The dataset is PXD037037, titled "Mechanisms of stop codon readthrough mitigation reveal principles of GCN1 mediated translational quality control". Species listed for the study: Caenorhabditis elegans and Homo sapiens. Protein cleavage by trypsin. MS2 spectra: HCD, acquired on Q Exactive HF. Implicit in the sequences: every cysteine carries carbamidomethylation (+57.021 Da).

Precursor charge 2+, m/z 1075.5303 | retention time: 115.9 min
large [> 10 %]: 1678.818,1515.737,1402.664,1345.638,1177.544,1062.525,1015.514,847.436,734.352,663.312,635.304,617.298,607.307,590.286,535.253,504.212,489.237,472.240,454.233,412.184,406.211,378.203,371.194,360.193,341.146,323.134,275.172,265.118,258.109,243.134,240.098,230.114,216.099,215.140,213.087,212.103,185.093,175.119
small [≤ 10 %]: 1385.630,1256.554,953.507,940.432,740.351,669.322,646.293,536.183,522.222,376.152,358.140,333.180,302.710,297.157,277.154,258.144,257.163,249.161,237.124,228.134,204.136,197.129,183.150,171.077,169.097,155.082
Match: IEQTYLGPADSQLAQEMQK, near certain, 99%
Mods: none | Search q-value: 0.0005
Ion assignments: 275.172: y2, 406.211: y3, 535.253: y4, 663.312: y5, 734.352: y6, 847.436: y7, 1062.525: y9, 1177.544: y10, 1345.638: y12, 1402.664: y13, 1515.737: y14, 1678.818: y15, 243.134: b2, 371.194: b3, 472.240: b4, 635.304: b5, 257.163: y2-H2O, 258.144: y2-NH3, 646.293: y5-NH3, 1385.630: y13-NH3, 454.233: b4-H2O, 617.298: b5-H2O, 215.140: a2, 607.307: a5, 155.082: internal GP, 169.097: internal PA, 212.103: internal QT-H2O, 216.099: internal SQ, 230.114: internal QT, 237.124: internal TY-CO, 240.098: internal EQ-H2O, 249.161: internal YL-CO, 258.109: internal EQ, 265.118: internal TY, 277.154: internal YL, 341.146: internal GPAD, 360.193: internal TYL-H2O, 378.203: internal TYL, 522.222: internal EQTY